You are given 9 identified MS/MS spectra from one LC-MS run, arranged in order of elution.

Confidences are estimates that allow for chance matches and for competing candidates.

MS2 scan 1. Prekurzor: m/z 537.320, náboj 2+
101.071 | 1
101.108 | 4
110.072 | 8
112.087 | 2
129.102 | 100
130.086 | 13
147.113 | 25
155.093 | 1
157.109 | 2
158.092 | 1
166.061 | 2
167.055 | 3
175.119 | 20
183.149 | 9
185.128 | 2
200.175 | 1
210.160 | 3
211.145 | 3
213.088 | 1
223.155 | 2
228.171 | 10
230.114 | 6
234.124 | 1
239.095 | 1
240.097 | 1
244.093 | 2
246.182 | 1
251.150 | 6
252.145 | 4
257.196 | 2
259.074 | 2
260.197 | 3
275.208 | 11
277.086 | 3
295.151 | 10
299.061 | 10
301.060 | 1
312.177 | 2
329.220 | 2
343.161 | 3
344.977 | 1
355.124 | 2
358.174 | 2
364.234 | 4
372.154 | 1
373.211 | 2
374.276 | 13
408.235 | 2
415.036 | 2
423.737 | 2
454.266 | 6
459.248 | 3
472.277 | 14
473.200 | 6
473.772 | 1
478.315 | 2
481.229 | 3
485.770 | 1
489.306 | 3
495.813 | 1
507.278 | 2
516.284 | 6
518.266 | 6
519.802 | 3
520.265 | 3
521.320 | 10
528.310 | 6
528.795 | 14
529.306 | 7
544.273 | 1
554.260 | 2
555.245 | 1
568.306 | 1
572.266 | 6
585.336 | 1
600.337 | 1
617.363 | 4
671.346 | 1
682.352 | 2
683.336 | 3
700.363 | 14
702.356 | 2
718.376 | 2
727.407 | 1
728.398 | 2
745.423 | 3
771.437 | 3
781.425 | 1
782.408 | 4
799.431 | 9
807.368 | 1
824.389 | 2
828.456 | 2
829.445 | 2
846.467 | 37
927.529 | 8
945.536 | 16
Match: KVTQQDVKK - 99%
Ion assignments: 101.071 imm Q | 101.108 a1 | 129.102 y1-H2O | 130.086 y1-NH3 | 147.113 y1 | 200.175 a2 | 210.160 b2-H2O | 211.145 b2-NH3 | 228.171 b2 | 230.114 internal TQ | 244.093 internal QD | 257.196 y2-H2O | 275.208 y2 | 329.220 b3 | 343.161 internal QDV | 358.174 internal TQQ | 372.154 internal QQD | 373.211 y6^2 | 374.276 y3 | 423.737 y7^2 | 472.277 y4-NH3 | 473.200 internal TQQD | 489.306 y4 | 528.310 parent-H2O^2 | 568.306 b5-NH3 | 585.336 b5 | 600.337 y5-NH3 | 617.363 y5 | 682.352 b6-H2O | 683.336 b6-NH3 | 700.363 b6 | 727.407 y6-H2O | 728.398 y6-NH3 | 745.423 y6 | 771.437 a7 | 781.425 b7-H2O | 782.408 b7-NH3 | 799.431 b7 | 828.456 y7-H2O | 829.445 y7-NH3 | 846.467 y7 | 927.529 b8 | 945.536 y8

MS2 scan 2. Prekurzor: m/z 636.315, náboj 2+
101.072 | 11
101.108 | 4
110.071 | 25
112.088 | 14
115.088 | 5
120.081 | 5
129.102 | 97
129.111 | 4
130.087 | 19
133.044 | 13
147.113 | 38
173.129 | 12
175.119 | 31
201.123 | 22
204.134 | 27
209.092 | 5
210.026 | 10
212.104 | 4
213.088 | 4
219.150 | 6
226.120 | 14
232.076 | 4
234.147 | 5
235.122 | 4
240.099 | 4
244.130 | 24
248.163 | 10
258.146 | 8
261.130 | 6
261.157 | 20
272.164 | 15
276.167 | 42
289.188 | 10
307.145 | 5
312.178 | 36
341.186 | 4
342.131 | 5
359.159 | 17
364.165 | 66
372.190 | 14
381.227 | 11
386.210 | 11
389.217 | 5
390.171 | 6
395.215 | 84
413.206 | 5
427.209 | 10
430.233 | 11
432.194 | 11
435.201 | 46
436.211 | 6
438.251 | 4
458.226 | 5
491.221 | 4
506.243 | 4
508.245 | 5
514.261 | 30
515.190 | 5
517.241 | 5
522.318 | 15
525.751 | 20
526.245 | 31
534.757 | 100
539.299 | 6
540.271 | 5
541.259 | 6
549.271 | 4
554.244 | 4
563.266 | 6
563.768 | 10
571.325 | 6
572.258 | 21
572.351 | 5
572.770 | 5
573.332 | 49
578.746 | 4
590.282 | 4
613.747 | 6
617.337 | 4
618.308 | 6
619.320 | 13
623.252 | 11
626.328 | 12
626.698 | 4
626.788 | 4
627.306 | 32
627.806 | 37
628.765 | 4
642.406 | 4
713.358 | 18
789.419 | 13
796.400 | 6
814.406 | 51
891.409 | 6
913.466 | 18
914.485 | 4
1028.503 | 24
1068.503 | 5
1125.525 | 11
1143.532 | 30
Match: KDDVTSSTGPHK - 99%
Ion assignments: 101.108 a1 | 110.071 imm H | 129.102 y1-H2O | 130.087 y1-NH3 | 147.113 y1 | 226.120 b2-H2O | 244.130 b2 | 342.131 b3-NH3 | 359.159 b3 | 381.227 y3 | 430.233 a4 | 438.251 y4 | 458.226 b4 | 506.243 y10-NH3^2 | 539.299 y5 | 541.259 b5-H2O | 563.266 b11^2 | 572.258 y11^2 | 626.328 y6 | 627.306 parent-H2O^2 | 627.806 parent-NH3^2 | 713.358 y7 | 796.400 y8-H2O | 814.406 y8 | 891.409 b9 | 913.466 y9 | 1028.503 y10 | 1125.525 b11 | 1143.532 y11

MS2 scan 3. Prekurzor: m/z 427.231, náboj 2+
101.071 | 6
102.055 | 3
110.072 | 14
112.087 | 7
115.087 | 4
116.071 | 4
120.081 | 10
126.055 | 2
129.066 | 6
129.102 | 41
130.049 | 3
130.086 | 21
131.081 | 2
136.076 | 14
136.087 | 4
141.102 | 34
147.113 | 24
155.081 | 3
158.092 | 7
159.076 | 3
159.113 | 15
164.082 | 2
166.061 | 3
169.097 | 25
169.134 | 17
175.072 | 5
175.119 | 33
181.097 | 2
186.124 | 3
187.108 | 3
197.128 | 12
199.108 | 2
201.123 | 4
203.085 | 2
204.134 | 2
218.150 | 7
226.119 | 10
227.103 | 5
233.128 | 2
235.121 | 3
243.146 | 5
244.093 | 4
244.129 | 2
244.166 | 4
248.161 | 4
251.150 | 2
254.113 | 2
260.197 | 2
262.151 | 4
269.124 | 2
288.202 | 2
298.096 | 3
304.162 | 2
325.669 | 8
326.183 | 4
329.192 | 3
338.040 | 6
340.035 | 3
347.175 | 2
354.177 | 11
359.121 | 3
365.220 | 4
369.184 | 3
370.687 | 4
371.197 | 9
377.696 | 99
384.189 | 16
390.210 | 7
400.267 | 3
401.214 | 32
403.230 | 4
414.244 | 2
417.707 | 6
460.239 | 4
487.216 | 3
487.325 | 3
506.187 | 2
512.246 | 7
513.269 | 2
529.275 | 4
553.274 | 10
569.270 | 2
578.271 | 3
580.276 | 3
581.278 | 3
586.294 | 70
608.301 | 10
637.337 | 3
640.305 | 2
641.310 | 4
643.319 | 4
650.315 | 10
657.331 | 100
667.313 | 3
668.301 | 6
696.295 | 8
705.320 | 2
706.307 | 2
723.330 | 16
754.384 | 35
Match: VPAGQPER - 99%
Ion assignments: 101.071 imm Q | 102.055 imm E | 112.087 imm R-NH3 | 129.066 internal AG | 141.102 internal PA-CO | 158.092 y1-NH3 | 169.097 internal PA | 169.134 a2 | 175.119 y1 | 197.128 b2 | 199.108 internal PE-CO | 226.119 internal QP | 227.103 internal PE | 304.162 y2 | 354.177 internal PAGQ | 369.184 y7-NH3^2 | 377.696 y7^2 | 384.189 y3-NH3 | 401.214 y3 | 512.246 y4-NH3 | 529.275 y4 | 569.270 y5-NH3 | 580.276 internal PAGQPE | 586.294 y5 | 640.305 y6-NH3 | 657.331 y6 | 754.384 y7

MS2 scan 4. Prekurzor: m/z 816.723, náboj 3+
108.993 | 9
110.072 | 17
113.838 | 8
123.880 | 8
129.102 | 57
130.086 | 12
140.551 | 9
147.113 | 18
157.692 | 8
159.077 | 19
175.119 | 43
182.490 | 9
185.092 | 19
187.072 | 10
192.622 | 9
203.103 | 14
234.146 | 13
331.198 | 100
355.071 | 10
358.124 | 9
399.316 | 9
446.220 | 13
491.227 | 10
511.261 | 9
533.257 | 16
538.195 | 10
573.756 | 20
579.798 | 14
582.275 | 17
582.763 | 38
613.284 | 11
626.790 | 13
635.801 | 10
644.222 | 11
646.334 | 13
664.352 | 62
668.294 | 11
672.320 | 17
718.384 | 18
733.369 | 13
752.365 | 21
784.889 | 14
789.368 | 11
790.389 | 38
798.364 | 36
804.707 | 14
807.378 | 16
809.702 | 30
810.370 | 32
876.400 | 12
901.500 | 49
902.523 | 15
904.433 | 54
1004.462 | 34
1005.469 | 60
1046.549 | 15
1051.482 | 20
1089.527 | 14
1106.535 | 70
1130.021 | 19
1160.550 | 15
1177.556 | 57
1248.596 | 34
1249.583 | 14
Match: QQEKPEGAETTAATTNGSLSDPSK picked at isotope +1 - 90%
Ion assignments: 129.102 y1-H2O | 130.086 y1-NH3 | 147.113 y1 | 159.077 internal EG-CO | 185.092 internal PS | 187.072 internal EG | 203.103 internal TT | 234.146 y2 | 331.198 y3 | 446.220 y4 | 533.257 y5 | 626.790 b12-H2O^2 | 635.801 b12^2 | 646.334 y6 | 733.369 y7 | 790.389 y8 | 810.370 parent-H2O^3 | 904.433 y9 | 1005.469 y10 | 1089.527 y11-NH3 | 1106.535 y11 | 1160.550 y12-NH3 | 1177.556 y12 | 1248.596 y13

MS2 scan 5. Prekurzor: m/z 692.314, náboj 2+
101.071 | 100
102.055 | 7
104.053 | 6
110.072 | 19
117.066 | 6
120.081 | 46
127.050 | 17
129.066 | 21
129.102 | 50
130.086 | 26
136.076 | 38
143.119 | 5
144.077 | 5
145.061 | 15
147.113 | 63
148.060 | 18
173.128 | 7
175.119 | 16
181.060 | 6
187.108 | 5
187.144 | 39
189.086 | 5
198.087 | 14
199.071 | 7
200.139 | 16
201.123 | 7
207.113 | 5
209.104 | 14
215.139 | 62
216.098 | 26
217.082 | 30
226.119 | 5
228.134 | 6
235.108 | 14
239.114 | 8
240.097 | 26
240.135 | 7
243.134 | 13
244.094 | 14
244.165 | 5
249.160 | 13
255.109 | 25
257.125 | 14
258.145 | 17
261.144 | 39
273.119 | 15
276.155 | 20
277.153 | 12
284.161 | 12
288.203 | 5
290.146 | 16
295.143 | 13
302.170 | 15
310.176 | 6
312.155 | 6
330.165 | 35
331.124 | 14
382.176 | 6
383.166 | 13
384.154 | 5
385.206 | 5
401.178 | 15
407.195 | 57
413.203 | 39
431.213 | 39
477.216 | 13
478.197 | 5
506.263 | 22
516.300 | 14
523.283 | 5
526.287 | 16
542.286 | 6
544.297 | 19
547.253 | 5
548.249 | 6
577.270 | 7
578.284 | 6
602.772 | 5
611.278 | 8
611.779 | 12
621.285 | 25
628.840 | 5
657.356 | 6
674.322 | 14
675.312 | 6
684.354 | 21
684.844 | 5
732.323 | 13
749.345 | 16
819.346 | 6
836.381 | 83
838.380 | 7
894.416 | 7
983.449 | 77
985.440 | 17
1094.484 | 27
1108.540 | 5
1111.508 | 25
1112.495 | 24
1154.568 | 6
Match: GSQQFSQDVMEK - 99%
Ion assignments: 101.071 imm Q | 102.055 imm E | 104.053 imm M | 117.066 a2 | 120.081 imm F | 127.050 b2-H2O | 129.102 y1-H2O | 130.086 y1-NH3 | 145.061 b2 | 147.113 y1 | 255.109 b3-H2O | 258.145 y2-H2O | 273.119 b3 | 276.155 y2 | 331.124 internal SQD | 383.166 b4-H2O | 384.154 b4-NH3 | 401.178 b4 | 407.195 y3 | 506.263 y4 | 547.253 y9-H2O^2 | 548.249 b5 | 611.278 y10-H2O^2 | 611.779 y10-NH3^2 | 621.285 y5 | 732.323 y6-NH3 | 749.345 y6 | 819.346 y7-NH3 | 836.381 y7 | 983.449 y8 | 1094.484 y9-NH3 | 1111.508 y9

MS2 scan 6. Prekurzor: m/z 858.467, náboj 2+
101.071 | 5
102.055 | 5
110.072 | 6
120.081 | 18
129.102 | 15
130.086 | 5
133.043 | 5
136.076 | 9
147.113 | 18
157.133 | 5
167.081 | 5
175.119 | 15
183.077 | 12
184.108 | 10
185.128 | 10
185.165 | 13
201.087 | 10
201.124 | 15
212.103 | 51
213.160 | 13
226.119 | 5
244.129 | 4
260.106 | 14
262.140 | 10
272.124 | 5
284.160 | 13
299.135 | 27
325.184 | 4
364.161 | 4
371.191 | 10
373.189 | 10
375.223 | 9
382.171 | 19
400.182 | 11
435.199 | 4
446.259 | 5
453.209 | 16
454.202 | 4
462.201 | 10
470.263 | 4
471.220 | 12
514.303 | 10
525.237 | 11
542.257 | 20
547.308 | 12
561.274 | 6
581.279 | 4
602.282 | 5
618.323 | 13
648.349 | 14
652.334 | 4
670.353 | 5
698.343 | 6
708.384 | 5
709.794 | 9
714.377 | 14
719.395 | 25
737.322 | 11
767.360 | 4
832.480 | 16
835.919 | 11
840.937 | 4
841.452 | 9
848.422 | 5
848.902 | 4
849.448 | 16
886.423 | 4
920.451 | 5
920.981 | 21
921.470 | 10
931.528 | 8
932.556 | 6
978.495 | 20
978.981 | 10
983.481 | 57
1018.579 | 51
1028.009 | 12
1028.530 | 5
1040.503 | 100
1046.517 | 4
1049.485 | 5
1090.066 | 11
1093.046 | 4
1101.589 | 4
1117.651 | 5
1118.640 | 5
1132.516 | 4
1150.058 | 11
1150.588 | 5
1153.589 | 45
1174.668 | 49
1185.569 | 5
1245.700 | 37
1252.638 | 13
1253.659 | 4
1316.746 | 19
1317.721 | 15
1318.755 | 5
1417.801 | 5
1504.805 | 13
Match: PNSTAAGVSVIATTALDK - 99%
Ion assignments: 129.102 y1-H2O | 130.086 y1-NH3 | 147.113 y1 | 157.133 internal IA-CO | 184.108 a2 | 185.128 internal IA | 185.165 internal VI-CO | 212.103 b2 | 213.160 internal VI | 244.129 y2-H2O | 262.140 y2 | 299.135 b3 | 375.223 y3 | 382.171 b4-H2O | 400.182 b4 | 446.259 y4 | 453.209 b5-H2O | 471.220 b5 | 525.237 b6-NH3 | 542.257 b6 | 547.308 y5 | 648.349 y6 | 670.353 a8 | 698.343 b8 | 719.395 y7 | 767.360 b9-H2O | 832.480 y8 | 849.448 parent-H2O^2 | 1018.579 y10 | 1117.651 y11 | 1174.668 y12 | 1245.700 y13 | 1252.638 b14-H2O | 1316.746 y14 | 1417.801 y15 | 1504.805 y16
Probably mixed in: TSLC(cam)VLGPGDEAPLER [z=2] - 175.119 y1 | 462.201 b4 | 561.274 b5 | 714.377 y6 | 886.423 y8 | 983.481 y9 | 1040.503 y10 | 1153.589 y11

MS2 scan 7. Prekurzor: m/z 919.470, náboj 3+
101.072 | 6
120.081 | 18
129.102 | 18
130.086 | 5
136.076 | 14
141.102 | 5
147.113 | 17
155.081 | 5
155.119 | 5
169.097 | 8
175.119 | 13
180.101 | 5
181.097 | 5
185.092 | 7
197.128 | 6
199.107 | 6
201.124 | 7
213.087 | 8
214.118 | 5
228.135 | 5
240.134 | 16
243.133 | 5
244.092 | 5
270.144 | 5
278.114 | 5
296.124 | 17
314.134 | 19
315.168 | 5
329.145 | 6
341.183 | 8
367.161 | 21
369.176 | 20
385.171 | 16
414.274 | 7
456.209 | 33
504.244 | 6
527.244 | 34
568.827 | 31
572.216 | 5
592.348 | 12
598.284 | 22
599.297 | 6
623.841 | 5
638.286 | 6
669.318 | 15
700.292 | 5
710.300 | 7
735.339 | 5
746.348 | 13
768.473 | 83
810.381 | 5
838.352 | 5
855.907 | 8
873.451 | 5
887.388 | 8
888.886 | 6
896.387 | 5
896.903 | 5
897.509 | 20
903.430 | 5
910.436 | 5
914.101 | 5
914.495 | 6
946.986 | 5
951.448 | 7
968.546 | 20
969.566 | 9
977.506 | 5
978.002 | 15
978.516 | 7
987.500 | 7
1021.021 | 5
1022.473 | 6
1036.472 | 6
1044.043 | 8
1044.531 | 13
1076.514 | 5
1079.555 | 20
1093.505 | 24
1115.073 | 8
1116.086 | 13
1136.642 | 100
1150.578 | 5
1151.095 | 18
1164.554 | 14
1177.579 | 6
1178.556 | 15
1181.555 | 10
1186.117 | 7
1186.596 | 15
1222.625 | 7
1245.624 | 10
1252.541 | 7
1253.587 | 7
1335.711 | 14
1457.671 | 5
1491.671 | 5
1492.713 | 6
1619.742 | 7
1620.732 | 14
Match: DPTAAAAALNGGHC(cam)LAQPAAEPGLGAVVR picked at isotope +1 - 90%
Ion assignments: 101.072 imm Q | 141.102 internal PA-CO | 155.081 internal PG | 169.097 internal PA | 175.119 y1 | 181.097 internal PT-H2O | 185.092 a2 | 199.107 internal PT | 213.087 b2 | 214.118 internal AAA | 228.135 internal LN | 240.134 internal PAA | 270.144 internal PTA | 296.124 b3-H2O | 314.134 b3 | 315.168 internal TAAA | 341.183 internal PTAA | 367.161 b4-H2O | 369.176 internal PAAE | 385.171 b4 | 456.209 b5 | 527.244 b6 | 568.827 y12^2 | 598.284 b7 | 623.841 y13-H2O^2 | 669.318 b8 | 746.348 b16^2 | 768.473 y8 | 810.381 b17^2 | 873.451 y17^2 | 897.509 y9 | 968.546 y10 | 978.516 y20-H2O^2 | 987.500 y20^2 | 1044.043 y21^2 | 1079.555 y22^2 | 1115.073 y23^2 | 1136.642 y12 | 1150.578 y24^2 | 1186.117 y25^2 | 1335.711 y14 | 1619.742 b17 | 1620.732 b17 13C

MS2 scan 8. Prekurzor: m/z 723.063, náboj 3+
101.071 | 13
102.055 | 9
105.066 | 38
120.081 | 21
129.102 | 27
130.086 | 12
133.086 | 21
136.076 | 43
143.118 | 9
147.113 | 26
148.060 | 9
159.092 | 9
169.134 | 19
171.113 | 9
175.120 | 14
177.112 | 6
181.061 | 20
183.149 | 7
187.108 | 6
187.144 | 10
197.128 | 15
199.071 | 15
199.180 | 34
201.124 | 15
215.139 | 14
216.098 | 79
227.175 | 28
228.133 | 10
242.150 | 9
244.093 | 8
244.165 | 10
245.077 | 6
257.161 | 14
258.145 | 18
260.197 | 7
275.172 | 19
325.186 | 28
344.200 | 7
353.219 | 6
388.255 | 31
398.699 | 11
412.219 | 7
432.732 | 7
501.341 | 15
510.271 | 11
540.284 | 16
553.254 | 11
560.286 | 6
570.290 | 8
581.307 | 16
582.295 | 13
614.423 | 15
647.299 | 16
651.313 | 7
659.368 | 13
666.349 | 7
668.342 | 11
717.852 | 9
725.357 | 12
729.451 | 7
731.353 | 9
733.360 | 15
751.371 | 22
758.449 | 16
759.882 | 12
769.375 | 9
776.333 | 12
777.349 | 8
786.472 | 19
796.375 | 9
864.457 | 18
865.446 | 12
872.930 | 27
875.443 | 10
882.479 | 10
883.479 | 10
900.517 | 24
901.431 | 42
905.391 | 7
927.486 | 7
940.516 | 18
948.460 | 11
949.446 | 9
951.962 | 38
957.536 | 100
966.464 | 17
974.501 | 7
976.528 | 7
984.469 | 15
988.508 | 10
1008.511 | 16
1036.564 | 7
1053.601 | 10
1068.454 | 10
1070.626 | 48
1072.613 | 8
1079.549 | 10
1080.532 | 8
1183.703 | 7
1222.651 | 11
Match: SQPVQGQASTIIGNGDLLLQK - 99%
Ion assignments: 101.071 imm Q | 129.102 y1-H2O | 130.086 y1-NH3 | 147.113 y1 | 199.071 b2-NH3 | 216.098 b2 | 257.161 y2-H2O | 258.145 y2-NH3 | 275.172 y2 | 325.186 internal QPV | 388.255 y3 | 412.219 b4 | 501.341 y4 | 510.271 internal PVQGQ | 581.307 internal PVQGQA | 614.423 y5 | 725.357 b7 | 729.451 y6 | 786.472 y7 | 900.517 y8 | 940.516 y9-NH3 | 957.536 y9 | 966.464 b10-H2O | 984.469 b10 | 1053.601 y10-NH3 | 1070.626 y10 | 1079.549 b11-H2O | 1080.532 b11-NH3 | 1183.703 y11

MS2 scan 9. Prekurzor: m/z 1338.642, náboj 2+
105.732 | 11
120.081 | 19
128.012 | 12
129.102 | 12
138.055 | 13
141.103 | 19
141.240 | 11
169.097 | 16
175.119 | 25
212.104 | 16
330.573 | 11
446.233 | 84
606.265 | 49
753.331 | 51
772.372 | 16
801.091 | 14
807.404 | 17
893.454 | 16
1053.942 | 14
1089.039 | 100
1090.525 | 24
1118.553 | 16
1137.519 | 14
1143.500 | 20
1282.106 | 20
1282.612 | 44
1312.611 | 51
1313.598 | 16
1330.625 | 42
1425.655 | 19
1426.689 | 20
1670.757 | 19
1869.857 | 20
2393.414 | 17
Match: NPSGSGPPLSIEDLGLNFQFC(cam)PSSR - 90%
Ion assignments: 120.081 imm F | 175.119 y1 | 212.104 b2 | 446.233 y4 | 606.265 y5 | 753.331 y6 | 807.404 b9 | 1089.039 y19^2 | 1118.553 b12-H2O | 1312.611 y11 | 1869.857 y16

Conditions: organism=Homo sapiens. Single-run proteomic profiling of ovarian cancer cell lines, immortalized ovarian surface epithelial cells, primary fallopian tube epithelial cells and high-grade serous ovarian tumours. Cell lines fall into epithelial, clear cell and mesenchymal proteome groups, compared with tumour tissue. Sample details: material: cell line; strain: DOV13. Digestion of the proteins employed trypsin. The peptide ions were fragmented by HCD.